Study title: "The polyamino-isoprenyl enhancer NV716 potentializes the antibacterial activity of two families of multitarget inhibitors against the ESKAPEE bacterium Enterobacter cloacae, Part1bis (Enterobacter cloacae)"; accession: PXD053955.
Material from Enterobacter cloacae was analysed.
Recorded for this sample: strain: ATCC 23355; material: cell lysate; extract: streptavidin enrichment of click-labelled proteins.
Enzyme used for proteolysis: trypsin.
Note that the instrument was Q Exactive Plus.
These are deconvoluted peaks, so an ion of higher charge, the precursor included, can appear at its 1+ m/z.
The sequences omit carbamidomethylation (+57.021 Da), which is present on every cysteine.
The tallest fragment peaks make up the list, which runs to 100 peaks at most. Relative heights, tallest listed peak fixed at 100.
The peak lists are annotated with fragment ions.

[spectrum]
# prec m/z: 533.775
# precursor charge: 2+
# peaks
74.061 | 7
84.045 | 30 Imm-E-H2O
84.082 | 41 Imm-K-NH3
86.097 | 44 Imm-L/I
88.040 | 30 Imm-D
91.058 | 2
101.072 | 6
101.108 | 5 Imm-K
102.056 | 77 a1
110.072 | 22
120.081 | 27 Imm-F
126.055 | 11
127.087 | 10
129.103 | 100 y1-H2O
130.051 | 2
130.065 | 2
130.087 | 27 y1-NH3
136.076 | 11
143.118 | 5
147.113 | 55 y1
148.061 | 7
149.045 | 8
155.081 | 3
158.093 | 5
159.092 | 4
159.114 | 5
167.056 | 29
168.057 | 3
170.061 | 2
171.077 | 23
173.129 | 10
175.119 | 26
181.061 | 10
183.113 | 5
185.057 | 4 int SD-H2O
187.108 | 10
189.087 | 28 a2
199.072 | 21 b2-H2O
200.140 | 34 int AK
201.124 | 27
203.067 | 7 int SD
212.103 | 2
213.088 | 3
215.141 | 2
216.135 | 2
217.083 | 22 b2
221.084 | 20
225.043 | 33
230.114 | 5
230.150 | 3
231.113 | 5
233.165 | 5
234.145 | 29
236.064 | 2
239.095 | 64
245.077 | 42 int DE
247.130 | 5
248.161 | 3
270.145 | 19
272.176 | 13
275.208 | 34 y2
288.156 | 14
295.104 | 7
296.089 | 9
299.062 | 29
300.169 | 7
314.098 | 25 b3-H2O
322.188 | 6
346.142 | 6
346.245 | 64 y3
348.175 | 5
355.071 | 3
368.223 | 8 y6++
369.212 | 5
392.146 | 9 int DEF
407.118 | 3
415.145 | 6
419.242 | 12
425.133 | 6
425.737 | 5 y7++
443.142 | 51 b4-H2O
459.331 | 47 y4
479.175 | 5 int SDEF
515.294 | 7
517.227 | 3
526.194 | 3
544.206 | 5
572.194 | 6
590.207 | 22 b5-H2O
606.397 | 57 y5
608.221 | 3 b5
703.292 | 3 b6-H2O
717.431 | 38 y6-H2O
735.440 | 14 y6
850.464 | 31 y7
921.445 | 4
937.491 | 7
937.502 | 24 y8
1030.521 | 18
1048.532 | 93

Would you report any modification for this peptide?
None.

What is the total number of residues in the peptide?
Residues: 9.

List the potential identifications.
1. ESDEFIAKK (prob. 99%)